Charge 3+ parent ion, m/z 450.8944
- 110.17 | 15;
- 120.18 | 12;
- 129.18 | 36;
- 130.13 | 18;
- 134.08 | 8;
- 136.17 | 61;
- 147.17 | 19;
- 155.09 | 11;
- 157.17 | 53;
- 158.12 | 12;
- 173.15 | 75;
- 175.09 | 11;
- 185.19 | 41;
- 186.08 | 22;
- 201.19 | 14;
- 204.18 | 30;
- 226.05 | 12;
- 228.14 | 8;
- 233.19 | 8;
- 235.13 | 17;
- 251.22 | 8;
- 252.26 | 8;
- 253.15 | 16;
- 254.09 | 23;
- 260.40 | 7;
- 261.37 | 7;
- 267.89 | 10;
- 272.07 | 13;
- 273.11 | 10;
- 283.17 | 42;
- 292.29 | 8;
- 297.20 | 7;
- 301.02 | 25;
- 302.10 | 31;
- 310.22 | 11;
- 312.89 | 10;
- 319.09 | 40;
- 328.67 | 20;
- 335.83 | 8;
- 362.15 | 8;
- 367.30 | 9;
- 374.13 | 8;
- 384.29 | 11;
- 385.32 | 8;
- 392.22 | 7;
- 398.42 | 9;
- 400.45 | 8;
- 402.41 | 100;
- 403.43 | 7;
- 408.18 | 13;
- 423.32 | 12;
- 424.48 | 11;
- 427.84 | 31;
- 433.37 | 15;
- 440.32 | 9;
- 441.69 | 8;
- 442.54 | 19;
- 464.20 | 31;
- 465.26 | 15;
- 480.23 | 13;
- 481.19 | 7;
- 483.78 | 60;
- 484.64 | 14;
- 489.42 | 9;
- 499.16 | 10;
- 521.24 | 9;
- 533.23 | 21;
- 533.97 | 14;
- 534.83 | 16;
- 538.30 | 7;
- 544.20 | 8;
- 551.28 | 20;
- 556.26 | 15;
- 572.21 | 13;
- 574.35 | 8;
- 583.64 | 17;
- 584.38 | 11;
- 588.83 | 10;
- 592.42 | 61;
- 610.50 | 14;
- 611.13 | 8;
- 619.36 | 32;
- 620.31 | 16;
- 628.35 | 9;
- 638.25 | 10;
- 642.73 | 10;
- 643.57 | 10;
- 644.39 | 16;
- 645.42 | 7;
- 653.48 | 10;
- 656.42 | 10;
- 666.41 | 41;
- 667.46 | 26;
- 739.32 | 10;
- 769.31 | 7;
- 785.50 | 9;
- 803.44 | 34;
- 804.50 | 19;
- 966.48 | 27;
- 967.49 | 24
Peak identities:
m/z 147.17: y(1)
m/z 204.18: y(2)
m/z 464.20: y(4)
m/z 551.28: y(5)
m/z 666.41: y(6)
m/z 803.44: y(7)
m/z 402.41: y(7)++
m/z 966.48: y(8)
m/z 483.78: y(8)++
m/z 619.36: y(11)++
m/z 185.19: b(2)
m/z 574.35: b(10)++
m/z 129.18: y(1)-H2O
m/z 157.17: a(2)
m/z 367.30: y(3) or b(4)-H2O
m/z 533.23: y(9)++ or y(5)-H2O
m/z 110.17: imm. H
m/z 136.17: imm. Y
m/z 804.50: y(7) isotope
Putative peptide: IATVYHDSPYGK
Probability correct: 0.99
Close rivals: nothing close
Mods: none; Elemental formula: C62H91N15O19; Theoretical neutral mass: 1349.6616 Da; Explained intensity: 36%; Bonds covered: 9 of 11; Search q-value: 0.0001; Measured neutral mass: 1349.661 Da; Stretches of unproven order: T3-V4, P9-Y10

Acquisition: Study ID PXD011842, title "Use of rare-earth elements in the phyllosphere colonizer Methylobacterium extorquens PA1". Taxon: Methylorubrum extorquens PA1. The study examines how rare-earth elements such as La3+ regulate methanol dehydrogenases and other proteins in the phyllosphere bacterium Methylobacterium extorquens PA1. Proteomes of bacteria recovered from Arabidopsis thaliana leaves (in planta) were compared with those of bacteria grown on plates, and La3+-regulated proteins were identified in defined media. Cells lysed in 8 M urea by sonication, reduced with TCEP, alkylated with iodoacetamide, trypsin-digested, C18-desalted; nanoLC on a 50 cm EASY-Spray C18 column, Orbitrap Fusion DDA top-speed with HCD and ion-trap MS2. Sample conditions: strain: PA1; material: bacterial cells; setting: in planta (Arabidopsis thaliana phyllosphere). Protease used: trypsin. Instrument and fragmentation method: Orbitrap Fusion, HCD. Expect fragment mass errors of up to 0.5 m/z.